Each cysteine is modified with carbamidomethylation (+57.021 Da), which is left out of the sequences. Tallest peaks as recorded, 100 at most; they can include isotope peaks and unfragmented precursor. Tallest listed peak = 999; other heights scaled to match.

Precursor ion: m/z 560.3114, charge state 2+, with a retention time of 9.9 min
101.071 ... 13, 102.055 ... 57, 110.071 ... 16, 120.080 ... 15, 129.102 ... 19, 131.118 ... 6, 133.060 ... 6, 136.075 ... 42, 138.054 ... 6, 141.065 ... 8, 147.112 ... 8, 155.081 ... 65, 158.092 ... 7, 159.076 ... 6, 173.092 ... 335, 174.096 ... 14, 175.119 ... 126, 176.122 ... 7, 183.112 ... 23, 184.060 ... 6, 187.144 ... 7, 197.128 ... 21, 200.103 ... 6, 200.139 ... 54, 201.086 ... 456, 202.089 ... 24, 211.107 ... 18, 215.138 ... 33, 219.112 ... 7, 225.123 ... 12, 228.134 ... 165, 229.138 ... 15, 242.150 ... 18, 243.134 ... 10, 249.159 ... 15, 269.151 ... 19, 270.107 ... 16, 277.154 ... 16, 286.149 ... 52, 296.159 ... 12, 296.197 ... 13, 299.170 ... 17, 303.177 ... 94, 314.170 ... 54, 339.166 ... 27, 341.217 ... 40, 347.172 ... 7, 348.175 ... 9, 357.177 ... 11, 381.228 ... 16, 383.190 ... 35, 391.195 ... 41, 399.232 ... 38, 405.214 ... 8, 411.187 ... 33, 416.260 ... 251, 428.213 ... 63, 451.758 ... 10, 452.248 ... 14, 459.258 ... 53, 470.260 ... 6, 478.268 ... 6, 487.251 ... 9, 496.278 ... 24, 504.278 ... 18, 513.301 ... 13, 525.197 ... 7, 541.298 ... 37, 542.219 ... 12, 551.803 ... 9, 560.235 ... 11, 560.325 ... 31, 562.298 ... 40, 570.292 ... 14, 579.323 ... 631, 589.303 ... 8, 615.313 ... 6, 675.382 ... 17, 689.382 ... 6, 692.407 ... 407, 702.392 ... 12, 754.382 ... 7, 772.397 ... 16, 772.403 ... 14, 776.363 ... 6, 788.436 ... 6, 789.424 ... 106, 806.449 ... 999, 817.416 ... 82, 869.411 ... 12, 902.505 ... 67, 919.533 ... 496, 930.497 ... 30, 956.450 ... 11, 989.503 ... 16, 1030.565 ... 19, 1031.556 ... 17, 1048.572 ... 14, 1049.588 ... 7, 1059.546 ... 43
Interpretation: AEINLYLQR - secure
Modifications: none
Elemental formula: C50H82N14O15
Error: -0.1 ppm
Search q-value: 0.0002
Observed mass: 1118.608 Da
Fragment assignments: 175.119 (y1), 303.177 (y2), 416.260 (y3), 579.323 (y4), 692.407 (y5), 806.449 (y6), 919.533 (y7), 1048.572 (y8), 201.086 (b2), 314.170 (b3), 428.213 (b4), 541.298 (b5), 158.092 (y1-NH3), 286.149 (y2-NH3), 399.232 (y3-NH3), 562.298 (y4-NH3), 675.382 (y5-NH3), 789.424 (y6-NH3), 902.505 (y7-NH3), 451.758 (y7-NH3++), 1030.565 (y8-H2O), 296.159 (b3-H2O), 411.187 (b4-NH3), 173.092 (a2), 513.301 (a5), 200.139 (int. IN-CO), 215.138 (int. EI-CO), 225.123 (int. EI-H2O), 228.134 (int. IN), 242.150 (int. LQ), 243.134 (int. EI), 249.159 (int. LY-CO), 277.154 (int. LY), 339.166 (int. EIN-H2O), 341.217 (int. INL), 357.177 (int. EIN), 391.195 (int. NLY), 405.214 (int. YLQ), 470.260 (int. EINL), 504.278 (int. INLY), 101.071 (Q immonium), 102.055 (E immonium), 136.075 (Y immonium), 174.096 (a2 isotope), 176.122 (y1 isotope), 202.089 (b2 isotope), 229.138 (int. IN isotope)

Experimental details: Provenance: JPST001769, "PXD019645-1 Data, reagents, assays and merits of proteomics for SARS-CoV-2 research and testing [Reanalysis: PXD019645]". The proteins underwent trypsin digestion. Instrument for these spectra: Orbitrap Fusion Lumos.